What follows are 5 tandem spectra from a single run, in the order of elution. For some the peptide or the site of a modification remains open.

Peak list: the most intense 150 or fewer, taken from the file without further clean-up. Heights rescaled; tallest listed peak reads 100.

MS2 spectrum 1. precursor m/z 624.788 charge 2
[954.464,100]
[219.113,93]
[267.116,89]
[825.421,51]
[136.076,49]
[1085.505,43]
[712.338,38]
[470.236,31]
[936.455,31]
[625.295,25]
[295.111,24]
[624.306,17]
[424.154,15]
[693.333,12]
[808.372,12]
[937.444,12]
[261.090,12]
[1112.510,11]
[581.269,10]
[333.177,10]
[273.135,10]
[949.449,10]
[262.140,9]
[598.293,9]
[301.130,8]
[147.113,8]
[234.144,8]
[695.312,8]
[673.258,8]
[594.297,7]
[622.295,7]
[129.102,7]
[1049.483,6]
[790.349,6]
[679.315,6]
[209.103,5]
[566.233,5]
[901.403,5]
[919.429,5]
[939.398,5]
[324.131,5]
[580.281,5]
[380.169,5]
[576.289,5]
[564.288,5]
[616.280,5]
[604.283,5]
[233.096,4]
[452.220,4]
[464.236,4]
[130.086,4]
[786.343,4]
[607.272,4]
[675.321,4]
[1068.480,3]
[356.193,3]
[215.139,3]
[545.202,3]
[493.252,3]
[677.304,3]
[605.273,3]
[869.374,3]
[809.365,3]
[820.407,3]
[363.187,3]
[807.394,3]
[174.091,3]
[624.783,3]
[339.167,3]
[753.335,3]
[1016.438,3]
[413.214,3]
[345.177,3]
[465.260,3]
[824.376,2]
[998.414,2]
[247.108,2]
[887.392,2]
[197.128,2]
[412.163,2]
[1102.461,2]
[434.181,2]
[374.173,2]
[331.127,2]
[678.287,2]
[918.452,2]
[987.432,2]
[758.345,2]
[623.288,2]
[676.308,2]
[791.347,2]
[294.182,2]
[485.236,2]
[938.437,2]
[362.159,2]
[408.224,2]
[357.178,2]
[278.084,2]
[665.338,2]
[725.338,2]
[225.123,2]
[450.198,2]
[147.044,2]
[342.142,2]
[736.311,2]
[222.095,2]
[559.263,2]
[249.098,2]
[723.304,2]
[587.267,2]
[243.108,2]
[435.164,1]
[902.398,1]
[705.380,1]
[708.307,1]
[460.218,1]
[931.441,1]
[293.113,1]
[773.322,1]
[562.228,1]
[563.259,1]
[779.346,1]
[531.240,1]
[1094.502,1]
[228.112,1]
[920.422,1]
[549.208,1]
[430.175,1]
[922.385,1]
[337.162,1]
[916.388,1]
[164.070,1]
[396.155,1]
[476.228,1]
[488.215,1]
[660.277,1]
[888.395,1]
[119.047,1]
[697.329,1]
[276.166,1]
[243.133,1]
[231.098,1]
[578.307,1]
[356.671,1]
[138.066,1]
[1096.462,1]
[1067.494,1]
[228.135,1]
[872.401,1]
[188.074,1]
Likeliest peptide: YMELNQHADK, probability 0.99
Modified residues: none; Calculated mass: 1247.5605 Da; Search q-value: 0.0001; Protein match: isocitrate dehydrogenase (NAD(+)) (g.35374, A0A1B6GXP0)
Peaks accounted for:
129.10 y(1)-H2O
130.09 y(1)-NH3
136.08 imm(Y)
147.11 y(1)
209.10 int(HA)
215.14 int(EL-CO)
225.12 int(EL-H2O)
228.14 int(LN)
233.10 int(ME-CO)
243.11 int(NQ)
243.13 int(EL)
261.09 int(ME)
262.14 y(2)
267.12 a(2)
295.11 b(2)
324.13 int(HAD)
333.18 y(3)
337.16 int(QHA)
339.17 int(ELN-H2O)
356.19 int(LNQ)
356.67 y(6)²⁺
357.18 int(ELN)
374.17 int(MEL)
380.17 int(NQH)
396.16 a(3)
413.21 y(7)²⁺
424.15 b(3)
470.24 y(4)
485.24 int(ELNQ)
488.22 int(MELN)
493.25 int(LNQH)
580.28 y(5)-H2O
581.27 y(5)-NH3
598.29 y(5)
616.28 prec-NH3²⁺
695.31 y(6)-NH3
712.34 y(6)
779.35 b(6)
825.42 y(7)
936.46 y(8)-H2O
937.44 y(8)-NH3
954.46 y(8)
987.43 b(8)
1067.49 y(9)-H2O
1068.48 y(9)-NH3
1085.51 y(9)
1102.46 b(9)
Likely interfering peptide: HYEDQLTESK (2+, m/z 625.29): y(2) 234.14, b(2) 301.13, y(3) 363.19, b(3) 430.18, y(4) 464.24, b(4) 545.20, b(5) 673.26, y(6) 705.38, b(6) 786.34, y(7) 820.41, b(7) 887.39, y(8) 949.45, b(8) 1016.44, y(9) 1112.51

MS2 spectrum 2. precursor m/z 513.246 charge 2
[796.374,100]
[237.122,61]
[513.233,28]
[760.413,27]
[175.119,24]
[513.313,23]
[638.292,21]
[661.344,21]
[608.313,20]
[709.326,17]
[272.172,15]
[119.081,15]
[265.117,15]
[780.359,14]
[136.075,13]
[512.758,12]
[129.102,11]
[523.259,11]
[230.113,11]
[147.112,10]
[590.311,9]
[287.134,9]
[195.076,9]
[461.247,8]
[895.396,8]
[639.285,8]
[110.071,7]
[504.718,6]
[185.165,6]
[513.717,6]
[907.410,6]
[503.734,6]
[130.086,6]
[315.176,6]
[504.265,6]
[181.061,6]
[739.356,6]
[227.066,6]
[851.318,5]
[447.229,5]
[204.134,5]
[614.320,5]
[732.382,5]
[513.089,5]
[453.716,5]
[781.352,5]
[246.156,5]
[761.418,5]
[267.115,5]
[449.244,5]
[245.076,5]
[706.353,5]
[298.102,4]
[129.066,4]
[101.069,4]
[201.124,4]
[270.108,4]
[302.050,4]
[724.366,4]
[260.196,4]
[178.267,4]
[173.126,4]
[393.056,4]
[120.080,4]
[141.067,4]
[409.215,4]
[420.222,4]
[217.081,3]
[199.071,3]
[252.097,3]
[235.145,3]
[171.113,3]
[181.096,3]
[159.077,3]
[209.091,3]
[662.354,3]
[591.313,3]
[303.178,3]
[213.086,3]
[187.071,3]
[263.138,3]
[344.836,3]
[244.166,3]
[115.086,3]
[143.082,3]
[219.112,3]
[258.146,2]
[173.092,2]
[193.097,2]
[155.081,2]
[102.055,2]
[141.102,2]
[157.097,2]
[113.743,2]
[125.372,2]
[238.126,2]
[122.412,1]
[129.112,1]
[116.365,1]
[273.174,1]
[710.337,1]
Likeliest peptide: TQGMFSAQR, probability 0.99
Modified residues: none; Calculated mass: 1024.4760 Da; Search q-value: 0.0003; Protein match: Glyoxylate reductase/hydroxypyruvate reductase (g.21840, A0A1B6G5C5)
Peaks accounted for:
101.07 imm(Q)
120.08 imm(F)
129.11 imm(R)
175.12 y(1)
213.09 b(2)-NH3
230.11 b(2)
270.11 b(3)-NH3
287.13 b(3)
303.18 y(2)
453.72 y(8)-H2O²⁺
461.25 y(4)
608.31 y(5)
739.36 y(6)
796.37 y(7)
907.41 y(8)-NH3

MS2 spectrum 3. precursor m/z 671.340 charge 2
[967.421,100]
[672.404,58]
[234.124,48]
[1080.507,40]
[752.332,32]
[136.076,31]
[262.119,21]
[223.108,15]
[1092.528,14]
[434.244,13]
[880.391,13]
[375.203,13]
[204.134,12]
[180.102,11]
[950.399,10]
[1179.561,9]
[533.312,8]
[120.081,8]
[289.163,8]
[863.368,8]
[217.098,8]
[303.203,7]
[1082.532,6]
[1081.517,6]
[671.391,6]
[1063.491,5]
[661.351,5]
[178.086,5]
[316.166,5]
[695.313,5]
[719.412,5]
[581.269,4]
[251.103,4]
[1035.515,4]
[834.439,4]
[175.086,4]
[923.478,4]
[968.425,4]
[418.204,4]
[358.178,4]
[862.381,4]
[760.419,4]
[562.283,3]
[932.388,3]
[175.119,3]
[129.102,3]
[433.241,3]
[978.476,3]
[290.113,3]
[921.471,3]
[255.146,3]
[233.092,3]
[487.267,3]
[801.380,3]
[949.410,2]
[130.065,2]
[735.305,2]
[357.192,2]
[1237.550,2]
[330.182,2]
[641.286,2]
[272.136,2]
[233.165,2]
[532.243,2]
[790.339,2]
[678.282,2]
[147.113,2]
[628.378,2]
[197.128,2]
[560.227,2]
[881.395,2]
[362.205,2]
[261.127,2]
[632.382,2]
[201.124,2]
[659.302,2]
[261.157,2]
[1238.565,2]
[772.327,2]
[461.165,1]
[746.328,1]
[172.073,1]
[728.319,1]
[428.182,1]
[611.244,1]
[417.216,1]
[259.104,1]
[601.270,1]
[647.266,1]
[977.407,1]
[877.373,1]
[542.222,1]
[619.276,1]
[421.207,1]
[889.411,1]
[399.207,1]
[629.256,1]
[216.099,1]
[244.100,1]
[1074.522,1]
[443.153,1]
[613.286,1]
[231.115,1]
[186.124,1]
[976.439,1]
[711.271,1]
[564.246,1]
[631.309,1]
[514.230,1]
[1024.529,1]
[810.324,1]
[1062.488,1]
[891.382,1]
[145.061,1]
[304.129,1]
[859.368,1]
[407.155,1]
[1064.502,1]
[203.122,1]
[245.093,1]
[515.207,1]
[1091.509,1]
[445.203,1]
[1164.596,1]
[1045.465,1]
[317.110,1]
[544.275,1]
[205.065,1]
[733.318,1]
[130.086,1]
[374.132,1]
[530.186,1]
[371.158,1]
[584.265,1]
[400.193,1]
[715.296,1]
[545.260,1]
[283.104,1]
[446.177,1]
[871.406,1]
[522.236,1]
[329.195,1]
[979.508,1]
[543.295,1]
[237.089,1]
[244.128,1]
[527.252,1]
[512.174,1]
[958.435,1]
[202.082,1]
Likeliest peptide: LM[Oxidation]GTYVVEATNK, probability 0.90
Modified residues: oxidation on M2; Calculated mass: 1340.6646 Da; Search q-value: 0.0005; Protein match: Uncharacterized protein (g.19430, A0A1B6FVW9)
Peaks accounted for:
129.10 y(1)-H2O
130.09 y(1)-NH3
136.08 imm(Y)
147.11 y(1)
197.13 b(2)-CH4SO
244.13 y(2)-NH3
261.13 b(2)
261.16 y(2)
362.21 y(3)
433.24 y(4)
544.28 y(5)-H2O
545.26 y(5)-NH3
562.28 y(5)
564.25 b(5)-H2O
661.35 y(6)
760.42 y(7)
923.48 y(8)
1024.53 y(9)
1164.60 y(11)-CH4SO
Likely interfering peptide: YSGGGSDSVVMVGK (2+, m/z 671.82): y(2) 204.13, b(2) 251.10, y(3) 303.20, y(4) 434.24, y(5) 533.31, y(6) 632.38, y(7) 719.41, b(9) 810.32, y(8) 834.44, y(9) 921.47, y(11) 1035.52, y(13) 1179.56

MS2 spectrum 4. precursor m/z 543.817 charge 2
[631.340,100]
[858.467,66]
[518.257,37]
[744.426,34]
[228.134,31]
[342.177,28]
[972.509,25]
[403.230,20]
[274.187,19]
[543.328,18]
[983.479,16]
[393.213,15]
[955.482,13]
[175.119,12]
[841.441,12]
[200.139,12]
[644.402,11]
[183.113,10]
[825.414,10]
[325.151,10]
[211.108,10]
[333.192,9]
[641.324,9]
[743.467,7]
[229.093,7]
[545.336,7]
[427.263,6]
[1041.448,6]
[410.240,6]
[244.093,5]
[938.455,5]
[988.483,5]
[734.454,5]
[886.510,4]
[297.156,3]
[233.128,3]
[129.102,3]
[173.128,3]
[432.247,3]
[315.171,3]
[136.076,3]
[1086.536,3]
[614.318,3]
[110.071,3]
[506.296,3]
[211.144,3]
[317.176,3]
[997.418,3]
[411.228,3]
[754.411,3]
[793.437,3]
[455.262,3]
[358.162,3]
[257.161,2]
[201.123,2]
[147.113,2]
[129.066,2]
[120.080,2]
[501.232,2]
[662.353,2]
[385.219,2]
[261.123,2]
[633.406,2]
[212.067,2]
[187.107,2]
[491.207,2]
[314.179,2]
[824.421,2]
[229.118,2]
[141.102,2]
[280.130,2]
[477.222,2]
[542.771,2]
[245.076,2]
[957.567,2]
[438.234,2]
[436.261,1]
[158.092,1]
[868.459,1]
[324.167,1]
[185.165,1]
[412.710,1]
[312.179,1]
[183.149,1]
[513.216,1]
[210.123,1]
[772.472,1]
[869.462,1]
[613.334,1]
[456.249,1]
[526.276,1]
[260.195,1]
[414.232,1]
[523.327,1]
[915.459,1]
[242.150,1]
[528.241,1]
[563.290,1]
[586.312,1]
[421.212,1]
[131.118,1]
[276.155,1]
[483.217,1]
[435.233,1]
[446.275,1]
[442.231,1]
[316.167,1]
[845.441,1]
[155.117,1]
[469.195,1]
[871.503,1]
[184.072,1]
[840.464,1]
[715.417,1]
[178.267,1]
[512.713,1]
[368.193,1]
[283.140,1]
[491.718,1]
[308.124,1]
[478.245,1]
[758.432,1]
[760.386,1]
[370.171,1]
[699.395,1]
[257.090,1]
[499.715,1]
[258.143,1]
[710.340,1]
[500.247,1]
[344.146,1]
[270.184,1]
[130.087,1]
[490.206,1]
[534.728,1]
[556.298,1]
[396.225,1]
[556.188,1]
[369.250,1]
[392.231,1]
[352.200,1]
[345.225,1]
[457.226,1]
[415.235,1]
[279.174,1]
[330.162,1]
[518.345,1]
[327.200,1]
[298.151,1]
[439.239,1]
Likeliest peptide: SINQVSLLGR, probability 0.50; GADVVVLGVEK via the M+1 peak, probability 0.25; none of these, probability 0.25
Another sequence also explains some of the peaks.
Peaks accounted for, assuming the first:
158.09 y(1)-NH3
173.13 a(2)
175.12 y(1)
183.11 b(2)-H2O
201.12 b(2)
297.16 b(3)-H2O
315.17 b(3)
345.23 y(3)
644.40 y(6)
772.47 y(7)
886.51 y(8)

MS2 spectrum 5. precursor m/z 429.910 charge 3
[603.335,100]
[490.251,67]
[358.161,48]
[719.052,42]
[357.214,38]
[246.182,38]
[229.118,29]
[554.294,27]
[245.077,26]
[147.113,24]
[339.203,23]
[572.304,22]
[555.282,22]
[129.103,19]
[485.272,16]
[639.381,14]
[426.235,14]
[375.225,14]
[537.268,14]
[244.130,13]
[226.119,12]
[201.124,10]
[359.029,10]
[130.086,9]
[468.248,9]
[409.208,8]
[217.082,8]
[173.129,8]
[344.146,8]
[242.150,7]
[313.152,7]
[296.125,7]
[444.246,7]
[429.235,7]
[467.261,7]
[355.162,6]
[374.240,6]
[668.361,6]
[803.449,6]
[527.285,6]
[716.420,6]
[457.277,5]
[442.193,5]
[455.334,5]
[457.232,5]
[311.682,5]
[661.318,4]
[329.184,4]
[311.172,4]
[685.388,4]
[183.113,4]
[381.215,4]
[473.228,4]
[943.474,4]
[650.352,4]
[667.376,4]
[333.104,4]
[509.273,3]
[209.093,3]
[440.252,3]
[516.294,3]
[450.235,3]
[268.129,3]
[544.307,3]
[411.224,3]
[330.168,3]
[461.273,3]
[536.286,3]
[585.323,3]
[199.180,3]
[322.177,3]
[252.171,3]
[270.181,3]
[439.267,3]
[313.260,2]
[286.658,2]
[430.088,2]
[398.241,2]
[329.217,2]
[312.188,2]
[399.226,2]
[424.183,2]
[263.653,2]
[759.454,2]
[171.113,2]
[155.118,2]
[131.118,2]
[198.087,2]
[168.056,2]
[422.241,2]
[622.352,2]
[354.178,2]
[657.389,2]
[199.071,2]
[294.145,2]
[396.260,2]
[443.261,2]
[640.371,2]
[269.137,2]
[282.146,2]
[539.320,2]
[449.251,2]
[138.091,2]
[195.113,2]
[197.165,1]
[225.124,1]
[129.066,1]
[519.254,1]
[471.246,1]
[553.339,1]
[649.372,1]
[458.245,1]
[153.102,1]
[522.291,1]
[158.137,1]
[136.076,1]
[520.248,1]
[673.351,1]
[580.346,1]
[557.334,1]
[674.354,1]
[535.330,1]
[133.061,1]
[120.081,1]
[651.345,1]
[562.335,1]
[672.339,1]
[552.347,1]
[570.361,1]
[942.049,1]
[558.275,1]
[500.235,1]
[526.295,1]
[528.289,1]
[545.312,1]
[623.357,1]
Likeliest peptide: NLSGISEVLEVK, probability 0.90
Modified residues: none; Calculated mass: 1286.7082 Da; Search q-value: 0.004
Peaks accounted for:
129.10 y(1)-H2O
130.09 y(1)-NH3
147.11 y(1)
246.18 y(2)
330.17 int(ISE)
354.18 b(4)-H2O
355.16 b(4)-NH3
357.21 y(3)-H2O
375.23 y(3)
429.24 int(ISEV)
457.28 a(5)
467.26 b(5)-H2O
468.25 b(5)-NH3
471.25 int(EVLE)
485.27 b(5)
544.31 a(6)
545.31 a(6) isotope
554.29 b(6)-H2O
555.28 b(6)-NH3
572.30 b(6)
716.42 y(6)
803.45 y(7)

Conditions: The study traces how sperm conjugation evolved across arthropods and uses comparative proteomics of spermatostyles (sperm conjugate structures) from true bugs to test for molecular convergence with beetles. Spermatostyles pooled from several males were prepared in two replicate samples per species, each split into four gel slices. Experimental condition: organism: Cuerna striata; material: spermatostyles (pooled from several males); extract: SDS-PAGE gel slice, in-gel tryptic digest; fraction: gel slice 3. The peptides come from proteins digested with trypsin. Analysis was carried out on Orbitrap Fusion Lumos.